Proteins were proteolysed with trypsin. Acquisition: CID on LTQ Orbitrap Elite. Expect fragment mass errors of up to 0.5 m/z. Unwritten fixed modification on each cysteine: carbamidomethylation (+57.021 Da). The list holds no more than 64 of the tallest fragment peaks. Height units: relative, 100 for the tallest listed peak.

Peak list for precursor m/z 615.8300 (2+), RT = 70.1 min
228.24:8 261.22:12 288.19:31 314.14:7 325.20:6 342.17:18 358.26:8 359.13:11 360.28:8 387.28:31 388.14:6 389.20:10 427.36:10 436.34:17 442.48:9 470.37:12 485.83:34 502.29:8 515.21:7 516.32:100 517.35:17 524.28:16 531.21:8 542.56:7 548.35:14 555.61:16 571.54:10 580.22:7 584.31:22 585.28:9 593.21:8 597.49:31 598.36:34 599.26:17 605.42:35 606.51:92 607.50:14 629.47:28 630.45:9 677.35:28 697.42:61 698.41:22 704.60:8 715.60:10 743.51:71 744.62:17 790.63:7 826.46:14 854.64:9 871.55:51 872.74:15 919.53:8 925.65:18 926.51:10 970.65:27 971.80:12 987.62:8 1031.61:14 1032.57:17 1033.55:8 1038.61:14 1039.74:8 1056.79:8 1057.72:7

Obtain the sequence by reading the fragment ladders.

The precursor, m/z 615.8300 with charge state 2+, has neutral mass 1229.645 Da.

y series, reading in from the C-terminus, initial value water plus a proton (19.018):
y2 288.19: +269.17 = a gap that could be L/I + R
y3 387.28: +99.09 = V
y4 516.32: +129.04 = E
y5 629.47: +113.15 = L/I
y6 743.51: +114.04 = N
y7 871.55: +128.04 = K/Q
y8 970.65: +99.10 = V
End of the y ladder to MH+: 260.00 = a gap that could be E + M, or F + L/I, or L/I + M(+15.99), or P + Y

Result: [260.00 Da]V(K/Q)NLEV[269.17 Da], incomplete where a mass is shown. Any L could be I.

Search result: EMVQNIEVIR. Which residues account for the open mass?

260.00 Da is EM, whose residues add up to 260.083.
269.17 Da is IR, whose residues add up to 269.185.
Whole peptide: calculated 1229.644 Da, measured 1229.645.

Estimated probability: 99%
What each peak is: {"b2": 261.22, "y2": 288.19, "b3-H2O": 342.17, "y3": 387.28, "y3 13C": 388.14, "y7²⁺": 436.34, "y8²⁺": 485.83, "y4": 516.32, "y4 13C": 517.35, "y9-H2O²⁺": 542.56, "b5-H2O": 584.31, "prec-H2O²⁺": 606.51, "y5": 629.47, "y5 13C": 630.45, "b6-H2O": 697.42, "b6-H2O 13C": 698.41, "y6": 743.51, "y6 13C": 744.62, "b7-H2O": 826.46, "y7": 871.55, "y7 13C": 872.74, "y8": 970.65, "y8 13C": 971.80, "b9-H2O": 1038.61, "b9-H2O 13C": 1039.74}